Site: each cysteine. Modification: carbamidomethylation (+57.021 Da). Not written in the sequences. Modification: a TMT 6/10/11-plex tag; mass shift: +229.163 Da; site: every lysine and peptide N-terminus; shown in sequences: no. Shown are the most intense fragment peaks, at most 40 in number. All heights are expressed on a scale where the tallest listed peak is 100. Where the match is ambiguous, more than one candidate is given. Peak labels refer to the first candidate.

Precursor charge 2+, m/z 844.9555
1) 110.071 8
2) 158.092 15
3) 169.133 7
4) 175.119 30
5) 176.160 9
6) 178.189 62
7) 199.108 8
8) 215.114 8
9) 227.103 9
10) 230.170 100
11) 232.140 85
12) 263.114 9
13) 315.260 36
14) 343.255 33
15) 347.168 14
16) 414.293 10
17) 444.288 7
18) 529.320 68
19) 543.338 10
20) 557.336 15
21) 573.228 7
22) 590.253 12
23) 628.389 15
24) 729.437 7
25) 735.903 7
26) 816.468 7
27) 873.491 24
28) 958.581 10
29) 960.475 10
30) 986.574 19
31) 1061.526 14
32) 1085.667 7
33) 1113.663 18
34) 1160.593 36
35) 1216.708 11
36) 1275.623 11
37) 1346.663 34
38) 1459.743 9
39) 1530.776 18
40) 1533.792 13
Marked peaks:
y1-NH3	158.092
y1	175.119
y2-NH3	215.114
tag ion	230.170
y2	232.140
a1	315.260
b1	343.255
y3	347.168
b2	414.293
b3	529.320
y6-NH3	573.228
y6	590.253
b4	628.389
b5	729.437
b6	816.468
b7	873.491
a8	958.581
y10	960.475
b8	986.574
y11	1061.526
y12	1160.593
y13	1275.623
y14	1346.663
Best hit: IADVTSGLIGGEDGR
Confidence in the match: very high, 99%
Elemental formula: C68[13C]4H122N19[15N]O26; Calculated monoisotopic mass: 1687.8944 Da; Mass error: +1.2 ppm; Intensity explained: 73%; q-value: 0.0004; From protein: Phosphatidylinositol-glycan-specific phospholipase D (GPLD1, P80108); Residues: 743-757; Taxon: Homo sapiens; Order not fixed by the main ion series: G10-E12

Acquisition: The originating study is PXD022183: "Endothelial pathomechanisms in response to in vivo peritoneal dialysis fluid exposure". Source species: Homo sapiens. The enzyme used for digestion was trypsin. Instrument: Q Exactive; fragmentation: HCD.